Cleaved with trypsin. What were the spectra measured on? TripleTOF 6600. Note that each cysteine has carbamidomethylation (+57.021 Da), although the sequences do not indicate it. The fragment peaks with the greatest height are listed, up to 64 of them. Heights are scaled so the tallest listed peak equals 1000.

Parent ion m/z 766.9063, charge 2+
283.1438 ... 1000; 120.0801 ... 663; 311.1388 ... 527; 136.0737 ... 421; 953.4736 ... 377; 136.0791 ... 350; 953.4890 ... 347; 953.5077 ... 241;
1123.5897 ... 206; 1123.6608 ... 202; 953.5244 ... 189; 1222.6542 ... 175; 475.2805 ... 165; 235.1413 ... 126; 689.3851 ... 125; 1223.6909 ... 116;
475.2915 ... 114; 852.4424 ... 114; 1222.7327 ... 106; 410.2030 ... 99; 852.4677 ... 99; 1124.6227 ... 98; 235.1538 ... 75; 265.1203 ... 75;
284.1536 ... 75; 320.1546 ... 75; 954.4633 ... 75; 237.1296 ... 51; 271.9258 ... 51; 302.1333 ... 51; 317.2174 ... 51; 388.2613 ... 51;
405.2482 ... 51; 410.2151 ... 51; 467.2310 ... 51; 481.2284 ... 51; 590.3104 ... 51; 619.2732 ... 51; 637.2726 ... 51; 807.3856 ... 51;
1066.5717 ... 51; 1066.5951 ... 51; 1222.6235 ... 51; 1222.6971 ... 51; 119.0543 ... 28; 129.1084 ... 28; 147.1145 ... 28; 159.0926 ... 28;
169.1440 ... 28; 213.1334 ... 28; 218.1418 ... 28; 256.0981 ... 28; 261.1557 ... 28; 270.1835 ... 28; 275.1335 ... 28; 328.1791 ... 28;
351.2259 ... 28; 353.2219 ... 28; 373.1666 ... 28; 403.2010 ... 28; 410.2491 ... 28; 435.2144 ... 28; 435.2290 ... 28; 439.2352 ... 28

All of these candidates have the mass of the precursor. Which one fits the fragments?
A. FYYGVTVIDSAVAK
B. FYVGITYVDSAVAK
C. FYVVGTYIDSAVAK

B, that is, FYVGITYVDSAVAK.

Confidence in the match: 0.99
Peak annotations:
- 147.1145: y1
- 218.1418: y2
- 317.2174: y3
- 388.2613: y4
- 475.2915: y5
- 590.3104: y6
- 689.3851: y7
- 852.4424: y8
- 953.4890: y9
- 1066.5717: y10
- 1123.5897: y11
- 1222.6542: y12
- 311.1388: b2
- 410.2030: b3
- 467.2310: b4
- 283.1438: a2
- 439.2352: a4
- 265.1203: TY internal
- 270.1835: VGI internal
- 302.1333: VDS internal
- 320.1546: YVG internal
- 373.1666: VDSA internal
- 435.2290: GITY internal
- 120.0801: immonium F
- 136.0737: immonium Y